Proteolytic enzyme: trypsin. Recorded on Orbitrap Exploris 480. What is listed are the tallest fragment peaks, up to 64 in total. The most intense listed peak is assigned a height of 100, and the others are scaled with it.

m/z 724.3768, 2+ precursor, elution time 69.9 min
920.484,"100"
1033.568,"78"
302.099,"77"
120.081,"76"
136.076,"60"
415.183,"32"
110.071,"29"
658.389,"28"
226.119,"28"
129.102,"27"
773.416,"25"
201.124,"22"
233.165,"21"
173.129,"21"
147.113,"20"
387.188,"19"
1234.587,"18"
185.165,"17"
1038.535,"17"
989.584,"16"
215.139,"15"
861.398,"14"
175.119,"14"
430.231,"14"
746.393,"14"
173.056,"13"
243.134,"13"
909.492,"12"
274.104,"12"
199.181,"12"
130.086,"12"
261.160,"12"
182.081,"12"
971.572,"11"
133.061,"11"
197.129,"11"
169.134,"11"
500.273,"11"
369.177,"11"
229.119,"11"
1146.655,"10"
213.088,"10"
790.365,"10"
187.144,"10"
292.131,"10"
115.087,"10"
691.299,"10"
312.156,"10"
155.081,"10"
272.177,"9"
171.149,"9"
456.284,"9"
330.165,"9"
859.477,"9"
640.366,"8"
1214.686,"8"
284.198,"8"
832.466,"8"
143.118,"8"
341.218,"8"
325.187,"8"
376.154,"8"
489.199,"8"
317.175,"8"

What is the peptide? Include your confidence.
N(deam)GEIIFDGNNLLK
ID confidence: very strong, 98%

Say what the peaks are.
120.08 (F immonium), 129.10 (y_1-18), 130.09 (y_1-17), 147.11 (y_1), 173.06 (b_2), 215.14 (int. EI-28), 233.17 (int. IF-28), 243.13 (int. EI), 261.16 (int. IF), 274.10 (a_3), 302.10 (b_3), 341.22 (int. NLL), 387.19 (a_4), 415.18 (b_4), 658.39 (y_6), 773.42 (y_7), 790.37 (b_7), 920.48 (y_8), 1033.57 (y_9), 1146.66 (y_10)